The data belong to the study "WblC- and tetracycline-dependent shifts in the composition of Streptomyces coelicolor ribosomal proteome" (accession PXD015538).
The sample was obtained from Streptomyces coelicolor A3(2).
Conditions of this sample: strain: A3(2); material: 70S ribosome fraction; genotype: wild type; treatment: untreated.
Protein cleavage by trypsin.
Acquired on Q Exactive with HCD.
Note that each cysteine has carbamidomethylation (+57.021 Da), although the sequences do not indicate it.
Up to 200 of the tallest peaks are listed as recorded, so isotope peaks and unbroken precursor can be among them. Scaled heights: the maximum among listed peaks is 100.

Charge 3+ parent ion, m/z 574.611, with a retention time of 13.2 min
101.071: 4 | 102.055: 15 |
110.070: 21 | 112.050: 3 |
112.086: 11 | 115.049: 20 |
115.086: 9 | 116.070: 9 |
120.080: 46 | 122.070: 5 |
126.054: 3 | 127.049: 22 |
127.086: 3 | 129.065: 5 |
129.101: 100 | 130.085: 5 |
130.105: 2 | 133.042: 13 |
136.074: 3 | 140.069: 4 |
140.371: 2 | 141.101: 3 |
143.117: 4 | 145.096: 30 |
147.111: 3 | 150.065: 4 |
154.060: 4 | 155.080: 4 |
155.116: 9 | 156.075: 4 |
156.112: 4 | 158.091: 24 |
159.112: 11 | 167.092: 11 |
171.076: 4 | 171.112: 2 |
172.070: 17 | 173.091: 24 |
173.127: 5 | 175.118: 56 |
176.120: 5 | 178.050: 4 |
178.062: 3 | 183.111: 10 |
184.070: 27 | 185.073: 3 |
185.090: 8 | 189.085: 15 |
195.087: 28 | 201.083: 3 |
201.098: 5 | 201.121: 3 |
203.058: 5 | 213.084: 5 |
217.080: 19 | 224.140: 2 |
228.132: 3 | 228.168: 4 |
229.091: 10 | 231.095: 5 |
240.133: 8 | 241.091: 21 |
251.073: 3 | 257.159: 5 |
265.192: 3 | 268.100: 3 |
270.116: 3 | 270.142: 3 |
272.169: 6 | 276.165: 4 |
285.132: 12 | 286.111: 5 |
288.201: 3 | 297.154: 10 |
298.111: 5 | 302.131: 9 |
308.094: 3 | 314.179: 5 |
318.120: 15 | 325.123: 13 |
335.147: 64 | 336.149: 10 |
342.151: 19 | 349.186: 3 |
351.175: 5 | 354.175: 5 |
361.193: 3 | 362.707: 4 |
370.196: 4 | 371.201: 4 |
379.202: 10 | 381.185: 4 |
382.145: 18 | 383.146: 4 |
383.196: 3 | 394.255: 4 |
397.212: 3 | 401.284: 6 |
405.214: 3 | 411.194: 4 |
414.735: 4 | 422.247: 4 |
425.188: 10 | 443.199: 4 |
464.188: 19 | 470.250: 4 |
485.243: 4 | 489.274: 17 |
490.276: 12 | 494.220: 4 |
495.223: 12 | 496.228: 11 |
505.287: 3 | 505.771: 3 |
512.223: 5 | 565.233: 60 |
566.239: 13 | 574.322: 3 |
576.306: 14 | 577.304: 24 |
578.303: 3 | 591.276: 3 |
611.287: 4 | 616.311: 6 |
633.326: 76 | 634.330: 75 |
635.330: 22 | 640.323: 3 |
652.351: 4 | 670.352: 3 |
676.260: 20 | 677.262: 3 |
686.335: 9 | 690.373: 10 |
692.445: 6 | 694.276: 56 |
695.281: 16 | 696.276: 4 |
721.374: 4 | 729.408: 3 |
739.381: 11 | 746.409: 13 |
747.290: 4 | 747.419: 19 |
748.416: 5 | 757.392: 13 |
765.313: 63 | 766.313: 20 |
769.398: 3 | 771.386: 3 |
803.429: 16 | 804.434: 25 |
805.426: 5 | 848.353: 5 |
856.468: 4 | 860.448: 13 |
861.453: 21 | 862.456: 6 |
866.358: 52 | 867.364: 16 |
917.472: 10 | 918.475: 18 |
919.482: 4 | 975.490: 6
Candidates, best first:
#1 VKGHFTSVTAETECR - 98%
PTMs: only the fixed ones
Elemental formula: C72H116N22O25S
Calculated mass: 1720.8203 Da
Explained intensity: 37%
Cleavages seen: 10 of 14
Taxon: Streptomyces coelicolor
Neutral mass: 1720.811 Da
Order not shown by the fragments: V1-K2, G3-H4, F5-S7
Explained peaks: 102.055: imm(E); 110.070: imm(H); 112.086: imm(R-NH3); 120.080: imm(F); 133.042: imm(C(cam)); 158.091: y1-NH3; 175.118: y1; 176.120: y1 M+1; 228.168: b2; 302.131: int. TAE; 318.120: y2-NH3; 335.147: y2; 336.149: y2 M+1; 342.151: int. GHF; 370.196: b7-H2O^2; 379.202: b7^2; 394.255: a4; 422.247: b4; 443.199: int. GHFT; 464.188: y3; 470.250: b9-H2O^2; 505.771: b10-H2O^2; 565.233: y4; 566.239: y4 M+1; 652.351: b6-H2O; 676.260: y5-H2O; 677.262: y5-H2O M+1; 694.276: y5; 695.281: y5 M+1; 739.381: b7-H2O; 757.392: b7; 765.313: y6; 766.313: y6 M+1; 848.353: y7-H2O; 856.468: b8; 866.358: y7; 867.364: y7 M+1